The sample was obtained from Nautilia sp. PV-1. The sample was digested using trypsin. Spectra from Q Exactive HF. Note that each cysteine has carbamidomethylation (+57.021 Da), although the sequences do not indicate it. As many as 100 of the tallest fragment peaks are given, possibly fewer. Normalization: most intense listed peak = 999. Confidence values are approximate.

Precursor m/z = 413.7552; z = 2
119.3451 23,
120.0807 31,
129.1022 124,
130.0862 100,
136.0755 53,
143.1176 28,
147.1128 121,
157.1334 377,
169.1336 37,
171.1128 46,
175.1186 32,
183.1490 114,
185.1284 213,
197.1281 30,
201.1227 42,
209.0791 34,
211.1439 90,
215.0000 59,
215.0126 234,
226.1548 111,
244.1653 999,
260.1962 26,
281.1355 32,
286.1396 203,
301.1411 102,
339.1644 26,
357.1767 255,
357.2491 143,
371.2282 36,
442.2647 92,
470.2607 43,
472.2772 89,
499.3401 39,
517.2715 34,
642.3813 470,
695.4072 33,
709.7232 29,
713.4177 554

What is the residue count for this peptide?
It contains 8 residues.

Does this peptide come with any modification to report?
No.

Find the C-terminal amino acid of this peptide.
K = lysine.

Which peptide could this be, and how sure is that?
1. IAGIDLPK (prob. 99%)

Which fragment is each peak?
129.1022 (y1-H2O), 130.0862 (y1-NH3), 143.1176 (internal GI-CO), 147.1128 (y1), 157.1334 (a2), 171.1128 (internal GI), 183.1490 (internal LP-CO), 185.1284 (b2), 211.1439 (internal LP), 226.1548 (y2-H2O), 244.1653 (y2), 286.1396 (internal GID), 357.1767 (internal AGID), 357.2491 (y3), 442.2647 (a5), 470.2607 (b5), 472.2772 (y4), 642.3813 (y6), 695.4072 (y7-H2O), 713.4177 (y7)

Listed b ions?
b2 and b5.

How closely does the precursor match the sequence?
Calculated m/z: 413.7553; error: -0.2 ppm.

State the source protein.
Small ribosomal subunit protein uS13 (rpsM, B9L6U0, Nautilia profundicola), residues 4 to 11.

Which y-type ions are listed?
y1, y2, y3, y4, y6 and y7.